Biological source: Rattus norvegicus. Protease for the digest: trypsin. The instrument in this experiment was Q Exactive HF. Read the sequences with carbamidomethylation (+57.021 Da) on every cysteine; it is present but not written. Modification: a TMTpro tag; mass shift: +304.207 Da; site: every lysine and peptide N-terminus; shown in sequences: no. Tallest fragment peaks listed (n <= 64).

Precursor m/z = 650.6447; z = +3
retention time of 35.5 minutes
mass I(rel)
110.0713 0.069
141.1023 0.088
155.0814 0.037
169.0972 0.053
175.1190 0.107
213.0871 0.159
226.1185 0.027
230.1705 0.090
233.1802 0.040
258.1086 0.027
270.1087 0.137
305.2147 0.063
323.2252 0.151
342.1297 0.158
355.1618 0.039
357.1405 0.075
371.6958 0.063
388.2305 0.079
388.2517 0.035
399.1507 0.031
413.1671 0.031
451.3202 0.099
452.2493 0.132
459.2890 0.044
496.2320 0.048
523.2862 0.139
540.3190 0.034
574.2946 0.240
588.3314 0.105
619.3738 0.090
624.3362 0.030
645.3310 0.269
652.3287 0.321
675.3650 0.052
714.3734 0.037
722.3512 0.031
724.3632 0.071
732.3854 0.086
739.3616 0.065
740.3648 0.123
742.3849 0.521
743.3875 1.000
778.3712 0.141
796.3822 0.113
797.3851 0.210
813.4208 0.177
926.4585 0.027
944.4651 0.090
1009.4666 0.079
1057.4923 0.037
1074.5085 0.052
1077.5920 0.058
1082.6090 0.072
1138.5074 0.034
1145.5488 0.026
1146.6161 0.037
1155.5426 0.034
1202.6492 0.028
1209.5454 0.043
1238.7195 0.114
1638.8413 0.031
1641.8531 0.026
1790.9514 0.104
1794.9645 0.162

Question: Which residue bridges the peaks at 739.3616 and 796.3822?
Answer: The residue matching the gap of 57.0206 is glycine (G), residue mass 57.0215.

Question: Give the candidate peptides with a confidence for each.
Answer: M(+15.99)AESGPDEAPAGEAAAR
Confidence: almost certain
Other possibilities: nothing close

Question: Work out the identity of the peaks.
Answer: 742.3849 [y8], 652.3287 [b3], 645.3310 [y7], 574.2946 [y6], 813.4208 [y9], 342.1297 [int. PDE], 778.3712 [b5-18], 523.2862 [b2], 270.1087 [int. GPD], 452.2493 [b1], 796.3822 [b5], 175.1190 [y1], 588.3314 [b3-64], 944.4651 [b7-64], 732.3854 [b5-64], 388.2305 [y4], 357.1405 [int. SGPD], 739.3616 [b4], 371.6958 [y8(2+)], 305.2147 [tag ion], 675.3650 [b4-64], 459.2890 [b2-64], 355.1618 [int. PAGE], 1057.4923 [y11], 399.1507 [int. GPDE], 413.1671 [int. PDEA], 624.3362 [a3], 226.1185 [int. PAG], 258.1086 [int. AGE]

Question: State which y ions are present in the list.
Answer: y1, y4, y6, y7, y8, y9 and y11.

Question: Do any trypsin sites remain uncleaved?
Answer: Zero.

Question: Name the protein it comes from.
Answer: Oxidation resistance protein 1 (Oxr1, Q4V8B0), residues 626 to 642.